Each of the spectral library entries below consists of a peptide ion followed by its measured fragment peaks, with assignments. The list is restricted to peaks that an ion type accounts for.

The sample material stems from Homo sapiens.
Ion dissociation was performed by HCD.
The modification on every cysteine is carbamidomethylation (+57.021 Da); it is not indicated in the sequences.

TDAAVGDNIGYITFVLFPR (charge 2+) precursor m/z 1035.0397
120.081 233 "immonium F"
136.076 83 "immonium Y"
175.119 82 "y1"
197.130 77 "internal-IT-H2O"
215.138 88 "internal-IT"
217.081 215 "b2"
242.151 73 "internal-AAV"
258.108 110 "internal-DAA"
272.172 105 "y2"
288.119 629 "b3"
359.156 420 "b4"
419.241 135 "y3"
532.321 95 "y4"
879.506 319 "y7"
992.604 118 "y8"
1155.654 221 "y9"
1212.677 999 "y10"
1439.799 340 "y12"
1554.827 105 "y13"
1611.868 806 "y14"
Confidence in the match: secure, 99%